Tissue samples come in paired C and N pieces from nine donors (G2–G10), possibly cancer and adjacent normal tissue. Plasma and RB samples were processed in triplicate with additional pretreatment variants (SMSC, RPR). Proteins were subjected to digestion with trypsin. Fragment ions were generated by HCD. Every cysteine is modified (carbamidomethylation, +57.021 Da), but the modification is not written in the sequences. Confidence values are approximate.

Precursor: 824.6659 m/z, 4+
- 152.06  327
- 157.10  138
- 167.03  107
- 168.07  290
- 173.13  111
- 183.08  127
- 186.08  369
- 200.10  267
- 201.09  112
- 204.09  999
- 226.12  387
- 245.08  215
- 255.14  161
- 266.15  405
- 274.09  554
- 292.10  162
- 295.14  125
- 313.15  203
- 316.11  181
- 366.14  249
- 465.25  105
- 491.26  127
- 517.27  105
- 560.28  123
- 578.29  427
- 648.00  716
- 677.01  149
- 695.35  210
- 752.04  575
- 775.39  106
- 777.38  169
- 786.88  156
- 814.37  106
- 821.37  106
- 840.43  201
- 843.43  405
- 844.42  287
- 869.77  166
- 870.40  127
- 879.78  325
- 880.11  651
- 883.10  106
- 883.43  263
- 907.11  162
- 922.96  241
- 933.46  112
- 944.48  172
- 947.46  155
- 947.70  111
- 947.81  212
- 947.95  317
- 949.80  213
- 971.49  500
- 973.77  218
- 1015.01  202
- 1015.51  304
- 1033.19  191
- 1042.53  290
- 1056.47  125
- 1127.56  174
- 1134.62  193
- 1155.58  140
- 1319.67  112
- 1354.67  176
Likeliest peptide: AQPPAPQSPPAPQSPPAGTLSGLSQTHPSQQHV, 0.90
Mods: none | Explained intensity: 41% | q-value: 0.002 | Residues the ladder does not order: A1-Q2, P3-A5, P6-S8, P12-Q13, P16-H27, P28-Q31, H32-V33
Assigned peaks: y2+ at 255.14, y6+ at 695.35, y18++ at 922.96, y19+++ at 648.00, y20++ at 1015.01, y20+++ at 677.01, y22++ at 1127.56, y22+++ at 752.04, y25+++ at 840.43, y28+++ at 944.48, b2+ at 200.10, b5+ at 465.25, b8+ at 777.38, b10+ at 971.49, b11+ at 1042.53, b14+ at 1354.67, b2-NH3+ at 183.08, internal PAG at 226.12, internal PPA at 266.15, internal PQS-H2O at 295.14, internal PQS at 313.15, internal PPAPQ at 491.26, internal PPAPQS at 578.29, y20++ M+1 at 1015.51